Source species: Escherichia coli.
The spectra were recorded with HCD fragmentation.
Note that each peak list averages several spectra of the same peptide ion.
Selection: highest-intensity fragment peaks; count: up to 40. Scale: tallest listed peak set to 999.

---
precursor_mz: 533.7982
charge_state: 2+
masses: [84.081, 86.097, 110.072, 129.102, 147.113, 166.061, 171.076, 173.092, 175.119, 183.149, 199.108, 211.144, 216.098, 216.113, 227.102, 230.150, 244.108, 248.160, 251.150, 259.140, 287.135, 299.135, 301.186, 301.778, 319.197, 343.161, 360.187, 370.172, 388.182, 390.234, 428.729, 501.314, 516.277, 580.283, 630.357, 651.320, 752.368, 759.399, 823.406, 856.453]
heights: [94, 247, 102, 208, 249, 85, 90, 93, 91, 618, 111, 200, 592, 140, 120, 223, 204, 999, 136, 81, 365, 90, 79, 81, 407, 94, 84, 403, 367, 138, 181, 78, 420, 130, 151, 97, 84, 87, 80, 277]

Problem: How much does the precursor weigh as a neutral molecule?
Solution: (m/z − 1.00728) × 2 = 1065.582 Da.

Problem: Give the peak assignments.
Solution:
* 86.097 = imm. L/I
* 175.119 = y1
* 183.149 = a2
* 211.144 = b2
* 428.729 = y8(2+)
* 501.314 = y5
* 630.357 = y6
* 759.399 = y7
* 856.453 = y8

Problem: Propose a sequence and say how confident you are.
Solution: PLPEEAALAR
Chance of being right: 99%

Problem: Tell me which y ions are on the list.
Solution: y1, y5, y6, y7 and y8.

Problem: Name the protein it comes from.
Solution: Bifunctional NAD(P)H-hydrate repair enzyme Nnr (nnr, P31806), residues 100 to 109.